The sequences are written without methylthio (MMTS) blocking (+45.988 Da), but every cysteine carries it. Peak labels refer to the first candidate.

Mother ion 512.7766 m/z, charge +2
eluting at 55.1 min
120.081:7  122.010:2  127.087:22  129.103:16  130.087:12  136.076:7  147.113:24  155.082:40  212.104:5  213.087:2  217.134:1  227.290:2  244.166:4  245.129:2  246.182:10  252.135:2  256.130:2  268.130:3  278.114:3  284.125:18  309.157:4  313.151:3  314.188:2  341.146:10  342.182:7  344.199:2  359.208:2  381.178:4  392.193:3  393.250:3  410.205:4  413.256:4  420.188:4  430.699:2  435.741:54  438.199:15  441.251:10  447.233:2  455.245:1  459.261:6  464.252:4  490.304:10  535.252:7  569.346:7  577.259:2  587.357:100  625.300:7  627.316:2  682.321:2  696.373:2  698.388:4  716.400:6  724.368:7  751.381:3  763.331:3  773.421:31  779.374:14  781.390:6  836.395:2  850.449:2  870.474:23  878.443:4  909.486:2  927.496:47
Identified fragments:
| m/z | ion |
|---|---|
| 147.113 | y1 +K |
| 246.182 | y2 +V |
| 393.250 | y3 +F |
| 490.304 | y4 +P |
| 587.357 | y5 +P |
| 716.400 | y6 +E |
| 773.421 | y7 +G |
| 870.474 | y8 +P |
| 435.741 | y8^2 |
| 927.496 | y9 +G |
| 464.252 | y9^2 |
| 155.082 | b2 +PG |
| 252.135 | b3 +P |
| 309.157 | b4 +G |
| 438.199 | b5 +E |
| 535.252 | b6 +P |
| 779.374 | b8 +PF |
| 878.443 | b9 +V |
| 129.103 | y1-H2O |
| 130.087 | y1-NH3 |
| 698.388 | y6-H2O |
| 909.486 | y9-H2O |
| 455.245 | y9-H2O^2 |
| 420.188 | b5-H2O |
| 127.087 | a2 |
| 410.205 | a5 |
| 751.381 | a8 |
| 850.449 | a9 |
| 212.104 | internal GPG |
| 217.134 | internal PF-CO |
| 245.129 | internal PF |
| 284.125 | internal PGE |
| 341.146 | internal GPGE |
| 342.182 | internal PPF |
| 344.199 | internal PFV |
| 381.178 | internal PGEP |
| 441.251 | internal PPFV |
| 625.300 | internal PGEPPF |
| 120.081 | immonium F |
Best candidate: PGPGEPPFVK
How sure: high, 99%
Modifications: none | Explained intensity: 87% | Observed mass: 1023.539 Da | Termini: one end was not made by the enzyme | Order not fixed by the main ion series: none

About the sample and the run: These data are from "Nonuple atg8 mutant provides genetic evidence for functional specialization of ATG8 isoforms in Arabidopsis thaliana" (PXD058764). The material is from Arabidopsis thaliana. The proteins had been digested by trypsin. The fragmentation method was HCD, and the measurements were made on Orbitrap Exploris 480.